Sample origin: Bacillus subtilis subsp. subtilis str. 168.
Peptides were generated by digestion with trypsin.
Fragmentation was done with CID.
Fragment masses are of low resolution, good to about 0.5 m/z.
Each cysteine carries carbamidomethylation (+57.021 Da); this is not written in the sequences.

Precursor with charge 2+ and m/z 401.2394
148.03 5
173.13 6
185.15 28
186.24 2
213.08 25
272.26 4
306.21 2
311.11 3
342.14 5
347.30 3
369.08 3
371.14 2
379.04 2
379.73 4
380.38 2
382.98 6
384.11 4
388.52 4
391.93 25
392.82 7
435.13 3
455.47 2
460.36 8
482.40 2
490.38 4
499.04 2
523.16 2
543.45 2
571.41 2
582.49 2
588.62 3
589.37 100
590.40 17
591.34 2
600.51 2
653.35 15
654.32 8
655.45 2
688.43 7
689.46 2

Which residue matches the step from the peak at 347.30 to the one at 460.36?
The residue matching the gap of 113.06 is leucine or isoleucine (L/I), residue mass 113.08.

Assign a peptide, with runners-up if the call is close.
LVEIAEK
Probability correct: 0.98

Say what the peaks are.
347.30,y3
460.36,y4
589.37,y5
688.43,y6
213.08,b2
342.14,b3
185.15,a2
391.93,p-H2O++
590.40,y5 isotope
689.46,y6 isotope

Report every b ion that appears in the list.
b2 and b3.

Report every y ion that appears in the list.
y3, y4, y5 and y6.

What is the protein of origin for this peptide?
Argininosuccinate synthase (argG, O34347), residues 102 to 108 (shared; other genes: 1).

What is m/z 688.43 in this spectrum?
The signal at m/z 688.43 corresponds to y6, namely the last 6 residues (VEIAEK), charge 1+.